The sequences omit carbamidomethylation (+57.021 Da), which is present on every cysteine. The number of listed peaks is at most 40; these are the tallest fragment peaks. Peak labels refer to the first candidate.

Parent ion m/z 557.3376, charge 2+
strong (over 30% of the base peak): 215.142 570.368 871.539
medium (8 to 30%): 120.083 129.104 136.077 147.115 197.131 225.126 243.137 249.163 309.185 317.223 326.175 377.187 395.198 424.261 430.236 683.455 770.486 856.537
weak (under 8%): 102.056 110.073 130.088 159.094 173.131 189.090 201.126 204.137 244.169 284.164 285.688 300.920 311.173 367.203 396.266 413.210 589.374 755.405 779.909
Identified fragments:
147.115,y(1)
317.223,y(3)
570.368,y(6)
285.688,y(6)^2+
683.455,y(7)
770.486,y(8)
871.539,y(9)
243.137,b(2)
129.104,y(1)-18
130.088,y(1)-17
225.126,b(2)-18
326.175,b(3)-18
413.210,b(4)-18
102.056,a(1)
215.142,a(2)
173.131,internal-SL-28
189.090,internal-TS
201.126,internal-SL
311.173,internal-PGVG
424.261,internal-PGVGI
Leading candidate: ELTSLPGVGIK 99%
Mods: none
Molecular formula: C50H88N12O16
Theoretical neutral mass: 1112.6441 Da
Intensity explained: 62%
Cleavages seen: 6 of 10
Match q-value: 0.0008
Organism: Carnobacterium maltaromaticum
Neutral mass: 1112.661 Da

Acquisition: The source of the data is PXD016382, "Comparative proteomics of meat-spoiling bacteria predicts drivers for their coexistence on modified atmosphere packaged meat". Experimental condition: material: bacterial cells; medium: meat simulation medium; time: exponential growth phase. Peptides were produced with trypsin as the protease. Acquired on Q Exactive HF-X with HCD.